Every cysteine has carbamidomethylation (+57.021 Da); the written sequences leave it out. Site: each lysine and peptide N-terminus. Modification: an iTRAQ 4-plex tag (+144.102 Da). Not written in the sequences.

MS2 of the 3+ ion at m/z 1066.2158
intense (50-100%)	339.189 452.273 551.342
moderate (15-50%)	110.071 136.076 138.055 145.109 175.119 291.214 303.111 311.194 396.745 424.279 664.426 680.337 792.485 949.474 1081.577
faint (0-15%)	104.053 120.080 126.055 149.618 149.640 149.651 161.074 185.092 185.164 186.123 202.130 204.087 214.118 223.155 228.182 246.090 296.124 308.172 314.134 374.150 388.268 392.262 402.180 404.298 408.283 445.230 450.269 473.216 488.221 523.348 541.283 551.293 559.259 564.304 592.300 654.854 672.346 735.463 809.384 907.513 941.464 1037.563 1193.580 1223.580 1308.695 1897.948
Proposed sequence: GHIVLAGMNVYPSEFENIKEEYNVR, 99%
Mods: only the fixed ones; Monoisotopic mass: 3195.6267 Da; Error: -0.3 ppm; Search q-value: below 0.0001
Peak annotations: b_2+ at 339.19, b_3+ at 452.27, b_4+ at 551.34, a_2+ at 311.19, a_3+ at 424.28, b_5+ at 664.43, y_1+ at 175.12, b_7+ at 792.49, intact tag at 145.11, immonium Y at 136.08, b_7++ at 396.75, y_14++ at 949.47, immonium H at 110.07, internal-GMN at 303.11, y_5+ at 680.34, y_7+ at 1081.58, y_4+ at 551.29, internal-MN at 246.09, b_6+ at 735.46, internal-NV-CO at 186.12, internal-AGMN at 374.15, y_6+ at 809.38, b_9+ at 1037.56, y_14+ at 1897.95, internal-NV at 214.12, y_9+ at 1308.70, internal-GMNV at 402.18, immonium F at 120.08, b_1+ at 202.13, a_4+ at 523.35, internal-PSE at 314.13, immonium M at 104.05, y_9++ at 654.85, internal-PS at 185.09, internal-PSE-H2O at 296.12

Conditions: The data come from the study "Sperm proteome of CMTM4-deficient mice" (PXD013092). The sample was prepared from Mus musculus. Sample details: material: sperm; itraq mix: Cmtm4 knockout and wild type. The protein sample was treated with trypsin for digestion. Spectra were acquired on Q Exactive.